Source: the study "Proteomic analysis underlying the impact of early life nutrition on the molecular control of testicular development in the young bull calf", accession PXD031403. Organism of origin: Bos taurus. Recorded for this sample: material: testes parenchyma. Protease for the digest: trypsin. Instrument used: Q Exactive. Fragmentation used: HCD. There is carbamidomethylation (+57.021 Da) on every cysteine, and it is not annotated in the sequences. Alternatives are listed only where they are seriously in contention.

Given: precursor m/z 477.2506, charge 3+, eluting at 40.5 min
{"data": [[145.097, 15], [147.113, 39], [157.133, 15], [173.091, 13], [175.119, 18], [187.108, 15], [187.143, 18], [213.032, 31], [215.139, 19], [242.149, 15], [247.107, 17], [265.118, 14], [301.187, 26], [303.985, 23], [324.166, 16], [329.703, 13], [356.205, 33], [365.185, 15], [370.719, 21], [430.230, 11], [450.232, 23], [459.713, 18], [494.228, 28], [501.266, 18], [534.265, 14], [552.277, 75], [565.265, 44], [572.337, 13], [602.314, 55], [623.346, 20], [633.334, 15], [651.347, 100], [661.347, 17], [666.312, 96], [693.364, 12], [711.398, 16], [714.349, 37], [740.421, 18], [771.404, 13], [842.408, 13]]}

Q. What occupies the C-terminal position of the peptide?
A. Lysine [K].

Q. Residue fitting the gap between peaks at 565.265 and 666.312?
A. Taking the difference yields 101.047, in agreement with threonine (T), residue mass 101.048.

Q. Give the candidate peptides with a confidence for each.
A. VSHIDVITAEM[+15.9949]AK (prob. 0.99)

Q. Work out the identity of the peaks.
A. 145.097 internal TA-CO; 147.113 y1; 173.091 internal TA; 187.108 b2; 187.143 internal IT-CO; 215.139 internal IT; 301.187 y3-CH4SO; 324.166 b3; 365.185 y3; 430.230 y4-CH4SO; 494.228 y4; 501.266 y5-CH4SO; 534.265 b5-H2O; 552.277 b5; 565.265 y5; 602.314 y6-CH4SO; 633.334 b6-H2O; 651.347 b6; 666.312 y6

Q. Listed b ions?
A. b2, b3, b5 and b6.

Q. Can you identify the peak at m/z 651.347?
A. The peak at m/z 651.347 comes from b6, that is, the first 6 residues (VSHIDV), charge 1+.

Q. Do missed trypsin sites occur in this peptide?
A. Missed cleavages: none.

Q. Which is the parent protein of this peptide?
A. Structural maintenance of chromosomes protein 3 (SMC3, O97594), residues 1196 to 1208.